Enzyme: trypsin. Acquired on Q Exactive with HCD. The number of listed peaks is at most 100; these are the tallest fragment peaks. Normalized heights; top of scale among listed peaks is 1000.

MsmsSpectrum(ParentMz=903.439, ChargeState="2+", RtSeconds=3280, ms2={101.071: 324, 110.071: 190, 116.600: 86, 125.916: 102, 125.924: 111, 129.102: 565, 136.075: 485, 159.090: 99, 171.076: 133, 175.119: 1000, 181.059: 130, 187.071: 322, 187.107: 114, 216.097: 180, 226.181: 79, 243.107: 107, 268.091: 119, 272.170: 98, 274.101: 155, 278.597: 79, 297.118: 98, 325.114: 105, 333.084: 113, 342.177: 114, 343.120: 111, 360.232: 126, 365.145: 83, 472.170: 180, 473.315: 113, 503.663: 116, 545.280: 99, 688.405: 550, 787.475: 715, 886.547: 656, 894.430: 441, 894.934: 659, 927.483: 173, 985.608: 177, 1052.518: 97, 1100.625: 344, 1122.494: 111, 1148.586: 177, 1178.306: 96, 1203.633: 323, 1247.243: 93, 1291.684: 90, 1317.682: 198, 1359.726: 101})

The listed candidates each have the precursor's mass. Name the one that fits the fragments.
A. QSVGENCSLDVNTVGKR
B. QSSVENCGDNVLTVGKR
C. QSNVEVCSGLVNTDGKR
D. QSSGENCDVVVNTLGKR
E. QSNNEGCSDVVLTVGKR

Option D. Series b and y, matched ions: 3 for A, 4 for B, 3 for C, 11 for D and 3 for E.

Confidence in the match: confident
Fragment assignments: a1 (101.07), y1 (175.12), internal GE (187.07), b2 (216.10), internal SGE (274.10), internal NCD (333.08), b4-NH3 (343.12), y3 (360.23), b5-NH3 (472.17), y4 (473.32), y6 (688.41), y7 (787.48), y8 (886.55), p-H2O(2+) (894.43), p-NH3(2+) (894.93), y9 (985.61), y10 (1100.63), y11 (1203.63), y12 (1317.68)